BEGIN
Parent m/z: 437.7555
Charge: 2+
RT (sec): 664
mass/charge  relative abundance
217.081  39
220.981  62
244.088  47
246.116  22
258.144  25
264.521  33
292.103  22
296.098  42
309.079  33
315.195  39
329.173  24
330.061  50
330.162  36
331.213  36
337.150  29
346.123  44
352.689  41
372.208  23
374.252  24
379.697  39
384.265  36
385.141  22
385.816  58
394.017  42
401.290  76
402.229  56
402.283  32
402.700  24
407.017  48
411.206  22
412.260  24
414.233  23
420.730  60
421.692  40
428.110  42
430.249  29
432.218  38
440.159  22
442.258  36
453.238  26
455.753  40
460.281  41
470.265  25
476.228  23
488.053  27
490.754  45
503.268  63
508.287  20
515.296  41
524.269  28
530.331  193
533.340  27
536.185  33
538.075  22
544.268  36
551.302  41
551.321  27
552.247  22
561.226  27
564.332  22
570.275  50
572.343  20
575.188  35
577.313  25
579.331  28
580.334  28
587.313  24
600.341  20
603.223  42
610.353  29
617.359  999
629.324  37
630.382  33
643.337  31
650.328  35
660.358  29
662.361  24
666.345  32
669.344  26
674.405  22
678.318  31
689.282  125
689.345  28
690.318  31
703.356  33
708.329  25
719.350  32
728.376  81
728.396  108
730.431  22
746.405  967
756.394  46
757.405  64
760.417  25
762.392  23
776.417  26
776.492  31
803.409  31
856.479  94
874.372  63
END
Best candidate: KESEILR (95%)
PTMs: none
Chemical formula: C37H67N11O13
Monoisotopic mass: 873.4920 Da
Error: +5.1 ppm
Bonds covered: 5 of 6
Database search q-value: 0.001
From protein: Protein HflC (hflC, Q57CB2)
Location: 228-234
Taxon: Brucella abortus
Precursor neutral mass: 873.496 Da
Order not fixed by the main ion series: L6-R7
Assigned peaks: 401.290: y3 +ILR; 530.331: y4 +E; 617.359: y5 +S; 746.405: y6 +E; 258.144: b2 +KE; 587.313: b5 +SEI; 384.265: y3-NH3; 600.341: y5-NH3; 728.396: y6-H2O; 570.275: b5-NH3; 217.081: int ES; 346.123: int ESE

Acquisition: Sample: Brucella abortus. Sample details: material: cell lysate; extract: Strep-tag affinity pull-down of MpcA (MagStrep XT beads). Proteins were proteolysed with trypsin. Data acquired on timsTOF Pro.